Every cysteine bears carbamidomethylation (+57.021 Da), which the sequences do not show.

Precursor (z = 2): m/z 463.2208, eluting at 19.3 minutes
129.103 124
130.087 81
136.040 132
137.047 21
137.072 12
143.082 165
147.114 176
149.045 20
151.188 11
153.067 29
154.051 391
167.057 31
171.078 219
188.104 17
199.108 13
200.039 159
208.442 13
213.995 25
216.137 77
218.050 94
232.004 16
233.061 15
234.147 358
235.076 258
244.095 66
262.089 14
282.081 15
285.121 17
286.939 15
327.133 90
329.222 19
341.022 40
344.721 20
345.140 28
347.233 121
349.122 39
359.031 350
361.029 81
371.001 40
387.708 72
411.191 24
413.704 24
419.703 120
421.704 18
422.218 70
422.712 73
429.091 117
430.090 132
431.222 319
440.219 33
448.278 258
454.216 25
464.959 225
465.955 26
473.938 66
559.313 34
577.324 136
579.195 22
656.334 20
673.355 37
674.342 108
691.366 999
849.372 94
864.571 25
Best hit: SM[Oxidation]NETLSK - 0.99
Modified residues: oxidation on M2
Calculated monoisotopic mass: 924.4222 Da
Precursor error: +5.2 ppm
Bond coverage: 7 of 7
Organism: Homo sapiens
Neutral mass: 924.427 Da
Order not shown by the fragments: none
Ion assignments:
y1-H2O+ 129.10
y1-NH3+ 130.09
y1+ 147.11
b2-CH4SO+ 171.08
y2-H2O+ 216.14
y2+ 234.15
b2+ 235.08
int(NE) 244.10
int(M[Oxidation]N) 262.09
b3-CH4SO+ 285.12
int(NET-H2O) 327.13
y3-H2O+ 329.22
int(NET) 345.14
y3+ 347.23
b3+ 349.12
y7-CH4SO++ 387.71
y7-NH3++ 411.19
y7++ 419.70
prec-CH4SO++ 431.22
y4+ 448.28
prec-H2O++ 454.22
y5-H2O+ 559.31
y5+ 577.32
y6-H2O+ 673.36
y6-NH3+ 674.34
y6+ 691.37

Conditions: In terms of species, the sample is from Homo sapiens. Fragmentation type: HCD.